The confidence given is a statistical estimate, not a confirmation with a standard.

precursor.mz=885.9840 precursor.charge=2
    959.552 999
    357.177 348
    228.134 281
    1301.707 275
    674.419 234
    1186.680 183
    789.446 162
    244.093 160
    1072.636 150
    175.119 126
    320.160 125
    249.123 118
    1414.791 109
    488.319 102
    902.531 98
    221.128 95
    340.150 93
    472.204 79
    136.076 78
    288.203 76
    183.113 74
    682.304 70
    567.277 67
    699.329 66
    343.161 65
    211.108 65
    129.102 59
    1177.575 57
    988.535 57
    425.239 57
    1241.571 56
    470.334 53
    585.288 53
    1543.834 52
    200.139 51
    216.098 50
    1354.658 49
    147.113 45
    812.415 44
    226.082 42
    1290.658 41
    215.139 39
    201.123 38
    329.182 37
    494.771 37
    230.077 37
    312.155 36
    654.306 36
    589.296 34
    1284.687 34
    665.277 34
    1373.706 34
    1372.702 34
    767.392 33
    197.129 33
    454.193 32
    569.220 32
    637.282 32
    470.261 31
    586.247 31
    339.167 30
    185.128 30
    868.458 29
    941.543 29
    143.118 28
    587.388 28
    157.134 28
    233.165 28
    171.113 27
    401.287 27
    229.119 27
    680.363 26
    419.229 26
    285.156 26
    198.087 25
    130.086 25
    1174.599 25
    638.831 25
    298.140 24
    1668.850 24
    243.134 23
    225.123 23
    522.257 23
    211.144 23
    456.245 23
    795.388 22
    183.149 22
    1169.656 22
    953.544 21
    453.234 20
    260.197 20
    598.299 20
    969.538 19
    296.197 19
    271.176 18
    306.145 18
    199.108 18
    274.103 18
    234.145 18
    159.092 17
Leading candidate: INELN(+0.98)NIGLDSVSILR
Est. probability: 0.99
Modifications: deamidation on N5; Precursor error: +0.6 ppm; Backbone bonds with an ion: 14 of 15; From protein: Methyl-accepting chemotaxis sensory transducer (Cthe_3156, A3DK72); Residues: 189-204; Neutral mass: 1769.953 Da
Interpreted peaks: {"y9": 959.55, "b3": 357.18, "b2": 228.13, "y12": 1301.71, "y6": 674.42, "y11": 1186.68, "y7": 789.45, "int NE": 244.09, "y10": 1072.64, "y1": 175.12, "y13": 1414.79, "y4": 488.32, "y8": 902.53, "b3-NH3": 340.15, "int NELN(+0.98)": 472.20, "y2": 288.20, "int SI-H2O": 183.11, "b6-NH3": 682.30, "b5-H2O": 567.28, "b6": 699.33, "int LN(+0.98)N": 343.16, "b2-NH3": 211.11, "b5": 585.29, "y14": 1543.83, "a2": 200.14, "int NE-CO": 216.10, "b7": 812.42, "int NE-H2O": 226.08, "int EL-CO": 215.14, "int SI": 201.12, "a3": 329.18, "int N(+0.98)N": 230.08, "y12-NH3": 1284.69, "b4": 470.26, "b3-H2O": 339.17, "y9-H2O": 941.54, "int IG-CO": 143.12, "y5": 587.39, "int IG": 171.11, "y3": 401.29, "int LN(+0.98)": 229.12, "int NIG": 285.16, "int EL": 243.13, "int EL-H2O": 225.12, "int LN(+0.98)NI": 456.25, "b7-NH3": 795.39, "y11-NH3": 1169.66, "b4-NH3": 453.23, "y2-NH3": 271.18}

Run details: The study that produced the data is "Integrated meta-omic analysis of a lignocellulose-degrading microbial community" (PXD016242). Conditions of this sample: organism: SEM1b microbial consortium (Ruminiclostridium thermocellum, Coprothermobacter proteolyticus, Methanothermobacter thermautotrophicus and others); material: cells from culture; medium: spruce cellulose medium; time: 23 h. Digestion was done with trypsin. For these measurements the instrument was Q Exactive and fragmentation was done by HCD.